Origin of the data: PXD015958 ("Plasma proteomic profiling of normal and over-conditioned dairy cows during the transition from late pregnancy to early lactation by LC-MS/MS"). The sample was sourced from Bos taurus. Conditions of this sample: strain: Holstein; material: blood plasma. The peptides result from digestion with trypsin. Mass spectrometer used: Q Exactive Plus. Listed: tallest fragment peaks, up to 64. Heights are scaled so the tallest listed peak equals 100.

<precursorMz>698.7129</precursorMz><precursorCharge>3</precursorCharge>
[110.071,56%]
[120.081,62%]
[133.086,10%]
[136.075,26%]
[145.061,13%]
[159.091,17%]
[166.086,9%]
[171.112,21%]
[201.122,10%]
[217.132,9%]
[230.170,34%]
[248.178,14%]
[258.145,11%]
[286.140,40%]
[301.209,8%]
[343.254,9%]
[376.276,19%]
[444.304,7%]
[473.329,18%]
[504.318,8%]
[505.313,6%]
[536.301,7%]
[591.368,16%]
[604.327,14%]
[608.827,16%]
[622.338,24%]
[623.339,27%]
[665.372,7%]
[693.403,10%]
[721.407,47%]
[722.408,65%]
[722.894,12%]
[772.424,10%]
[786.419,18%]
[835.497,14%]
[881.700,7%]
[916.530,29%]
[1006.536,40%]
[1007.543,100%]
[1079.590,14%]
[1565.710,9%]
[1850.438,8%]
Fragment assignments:
- immonium F, 120.081
- immonium H, 110.071
- cleaved tag, 230.170
- b6, 916.530
- immonium Y, 136.075
- b11^2+, 786.419
- b8^2+, 608.827
- b3, 591.368
- b7, 1079.590
- y1, 166.086
- b1, 343.254
- b9^2+, 665.372
- b2, 444.304
Interpretation: [TMT6plex]-LTFPLDYHLNQPFIF
Certainty: confident
Modified residues: a TMT 6/10/11-plex tag on the N-terminus
Elemental formula: C101[13C]4H149N20[15N]O24
Monoisotopic mass: 2093.1189 Da
Cleavages seen: 9 of 14
Source protein: Pigment epithelium-derived factor (SERPINF1, Q95121)
Protein positions: 380-394
Organism: Bos taurus
Observed mass: 2093.117 Da
Termini: one end was not made by the enzyme
Order taken from the database: P4-D6, N10-Q11, P12-I14